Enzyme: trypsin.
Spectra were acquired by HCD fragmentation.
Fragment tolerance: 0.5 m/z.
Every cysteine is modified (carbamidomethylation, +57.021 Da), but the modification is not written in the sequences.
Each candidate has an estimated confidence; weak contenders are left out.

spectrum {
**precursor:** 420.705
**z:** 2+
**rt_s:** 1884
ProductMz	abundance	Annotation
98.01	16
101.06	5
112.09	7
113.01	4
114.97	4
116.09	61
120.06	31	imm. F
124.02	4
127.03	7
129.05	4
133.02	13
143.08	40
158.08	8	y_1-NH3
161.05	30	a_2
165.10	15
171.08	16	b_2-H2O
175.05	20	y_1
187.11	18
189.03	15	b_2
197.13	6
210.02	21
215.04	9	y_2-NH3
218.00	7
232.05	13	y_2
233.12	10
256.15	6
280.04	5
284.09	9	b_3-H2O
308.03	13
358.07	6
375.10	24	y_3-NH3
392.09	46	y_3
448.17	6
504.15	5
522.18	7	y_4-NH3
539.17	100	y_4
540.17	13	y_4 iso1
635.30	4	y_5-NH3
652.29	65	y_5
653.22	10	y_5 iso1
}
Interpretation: STLFCGR [0.99]
Modifications: only the fixed ones
Chemical formula: C35H57N11O11S
Intensity explained: 60%
Precursor neutral mass: 839.395 Da
Residues whose order the peaks leave open: S1-T2